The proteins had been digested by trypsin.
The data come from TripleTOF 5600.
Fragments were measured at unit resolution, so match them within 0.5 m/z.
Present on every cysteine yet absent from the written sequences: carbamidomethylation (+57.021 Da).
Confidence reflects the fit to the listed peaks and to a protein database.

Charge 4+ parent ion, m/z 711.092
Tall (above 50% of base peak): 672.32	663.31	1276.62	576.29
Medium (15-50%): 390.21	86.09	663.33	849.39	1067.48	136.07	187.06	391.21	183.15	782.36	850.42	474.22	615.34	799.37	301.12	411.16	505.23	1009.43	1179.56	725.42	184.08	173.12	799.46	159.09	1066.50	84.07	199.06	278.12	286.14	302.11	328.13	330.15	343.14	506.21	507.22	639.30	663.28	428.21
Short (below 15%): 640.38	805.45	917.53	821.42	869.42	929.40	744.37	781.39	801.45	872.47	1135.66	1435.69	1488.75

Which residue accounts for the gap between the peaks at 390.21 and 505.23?
The distance between the peaks is 115.02, which fits the residue mass of aspartate (D), 115.03.

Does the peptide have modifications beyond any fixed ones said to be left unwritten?
Yes, as follows: cyclisation to pyroglutamate on the N-terminus.

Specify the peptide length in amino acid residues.
Residues: 25.

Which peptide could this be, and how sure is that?
[-17.0265]-QLGENFSGIYCSLLPLGCWSADSQR
Certainty: 99%

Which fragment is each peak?
84.07  a1
86.09  immonium L/I
136.07  immonium Y
159.09  immonium W
286.14  y2-NH3
390.21  y3
411.16  b4
505.23  y4
507.22  b5-H2O
576.29  y5
663.31  y6
672.32  b6
799.37  b8-NH3
849.39  y7
929.40  b9
1009.43  y8
1066.50  y9
1179.56  y10
1276.62  y11
1435.69  b13-NH3